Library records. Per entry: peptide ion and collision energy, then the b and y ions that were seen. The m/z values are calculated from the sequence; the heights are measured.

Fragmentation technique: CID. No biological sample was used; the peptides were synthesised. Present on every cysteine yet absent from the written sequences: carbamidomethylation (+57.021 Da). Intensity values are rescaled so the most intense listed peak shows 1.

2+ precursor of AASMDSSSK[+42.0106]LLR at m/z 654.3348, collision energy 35
```text
947.516/1.00 = y8
832.489/0.78 = y7
583.298/0.73 = y10^2
401.287/0.48 = y3
1133.551/0.47 = b11
745.457/0.46 = y6
288.203/0.34 = y2
476.181/0.33 = b5
1020.467/0.29 = b10
571.393/0.26 = y4
907.383/0.20 = b9
539.782/0.19 = y9^2
658.425/0.14 = y5
1078.556/0.13 = y9
563.213/0.11 = b6
1165.588/0.10 = y10
230.114/0.09 = b3
618.816/0.08 = y11^2
361.154/0.06 = b4
416.748/0.06 = y7^2
474.261/0.06 = y8^2
737.277/0.05 = b8
373.232/0.01 = y6^2
454.195/0.01 = b9^2
510.737/0.01 = b10^2
567.279/0.01 = b11^2
```

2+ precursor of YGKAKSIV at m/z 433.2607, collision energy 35
```text
374.721/1.00 = b7^2
349.187/0.57 = b3
351.729/0.27 = y7^2
517.334/0.24 = y5
323.218/0.21 = y6^2
748.435/0.19 = b7
548.319/0.18 = b5
702.451/0.13 = y7
420.224/0.11 = b4
645.429/0.09 = y6
221.092/0.06 = b2
446.297/0.06 = y4
635.351/0.06 = b6
231.170/0.05 = y2
318.202/0.02 = y3
```

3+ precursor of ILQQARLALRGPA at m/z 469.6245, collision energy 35
```text
590.849/1.00 = y11^2
526.820/0.23 = y10^2
647.391/0.18 = y12^2
227.175/0.10 = b2
582.372/0.10 = b10^2
355.234/0.05 = b3
447.780/0.05 = b8^2
513.314/0.05 = y5
412.261/0.03 = b7^2
427.272/0.03 = y8^2
200.619/0.02 = y4^2
462.791/0.02 = y9^2
584.352/0.02 = y6
697.436/0.02 = y7
```

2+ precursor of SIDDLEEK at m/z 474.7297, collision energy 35
```text
748.336/1.00 = y6
201.123/0.19 = b2
633.309/0.05 = y5
316.150/0.03 = b3
405.198/0.03 = y3
431.177/0.03 = b4
276.155/0.02 = y2
518.282/0.02 = y4
802.346/0.02 = b7
673.304/0.01 = b6
```